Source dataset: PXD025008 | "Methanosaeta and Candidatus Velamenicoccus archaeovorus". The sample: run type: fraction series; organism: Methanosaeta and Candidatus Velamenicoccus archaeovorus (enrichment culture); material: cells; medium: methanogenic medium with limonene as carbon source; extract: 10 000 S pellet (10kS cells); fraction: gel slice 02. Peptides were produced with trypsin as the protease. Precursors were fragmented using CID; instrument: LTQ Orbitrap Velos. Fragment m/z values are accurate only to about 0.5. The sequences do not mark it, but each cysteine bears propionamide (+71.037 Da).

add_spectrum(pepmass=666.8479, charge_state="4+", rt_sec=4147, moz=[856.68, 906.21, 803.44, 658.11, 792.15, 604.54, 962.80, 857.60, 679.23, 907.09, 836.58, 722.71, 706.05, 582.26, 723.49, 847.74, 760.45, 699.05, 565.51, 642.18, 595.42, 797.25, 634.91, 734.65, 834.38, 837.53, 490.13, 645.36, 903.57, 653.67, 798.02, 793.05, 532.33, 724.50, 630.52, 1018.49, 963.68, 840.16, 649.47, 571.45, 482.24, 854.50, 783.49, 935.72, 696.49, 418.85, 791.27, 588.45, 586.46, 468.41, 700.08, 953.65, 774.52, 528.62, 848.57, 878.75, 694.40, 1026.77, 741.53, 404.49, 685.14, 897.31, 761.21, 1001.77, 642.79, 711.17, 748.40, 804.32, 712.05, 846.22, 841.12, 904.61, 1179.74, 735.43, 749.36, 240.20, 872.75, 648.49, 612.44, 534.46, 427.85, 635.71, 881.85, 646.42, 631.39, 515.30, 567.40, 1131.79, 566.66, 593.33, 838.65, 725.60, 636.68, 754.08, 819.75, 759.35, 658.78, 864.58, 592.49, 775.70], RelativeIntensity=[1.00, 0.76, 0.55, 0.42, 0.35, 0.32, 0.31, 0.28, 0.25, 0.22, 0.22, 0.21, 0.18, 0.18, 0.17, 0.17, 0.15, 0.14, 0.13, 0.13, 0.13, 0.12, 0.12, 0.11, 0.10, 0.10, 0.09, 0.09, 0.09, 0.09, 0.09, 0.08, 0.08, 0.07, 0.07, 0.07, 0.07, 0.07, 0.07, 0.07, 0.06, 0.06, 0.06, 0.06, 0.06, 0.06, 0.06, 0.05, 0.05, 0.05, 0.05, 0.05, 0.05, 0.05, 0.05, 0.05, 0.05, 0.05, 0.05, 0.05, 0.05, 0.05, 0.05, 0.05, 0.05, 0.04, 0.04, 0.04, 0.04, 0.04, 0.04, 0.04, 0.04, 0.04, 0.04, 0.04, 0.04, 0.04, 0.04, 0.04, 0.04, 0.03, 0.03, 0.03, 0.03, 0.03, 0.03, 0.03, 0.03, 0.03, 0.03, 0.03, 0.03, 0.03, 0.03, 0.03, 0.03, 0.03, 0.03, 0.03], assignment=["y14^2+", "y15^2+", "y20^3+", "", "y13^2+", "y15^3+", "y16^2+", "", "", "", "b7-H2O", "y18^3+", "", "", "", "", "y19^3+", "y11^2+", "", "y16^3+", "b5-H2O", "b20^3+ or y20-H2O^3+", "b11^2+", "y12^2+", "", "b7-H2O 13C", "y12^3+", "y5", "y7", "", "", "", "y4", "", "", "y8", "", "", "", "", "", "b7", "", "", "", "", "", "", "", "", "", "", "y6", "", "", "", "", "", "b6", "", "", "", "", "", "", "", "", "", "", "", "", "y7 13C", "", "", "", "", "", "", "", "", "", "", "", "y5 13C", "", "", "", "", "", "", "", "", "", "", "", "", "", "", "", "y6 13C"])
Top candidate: EKELLQIVEDAHKIDEELQQEK - secure, 99%
Chemical formula: C115H190N30O42
Precursor error: -1.1 ppm
Backbone bonds with an ion: 14 of 21
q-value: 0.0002
Measured neutral mass: 2663.362 Da
Residues whose order the peaks leave open: E1-K2, L5-Q6, H12-I14, Q19-K22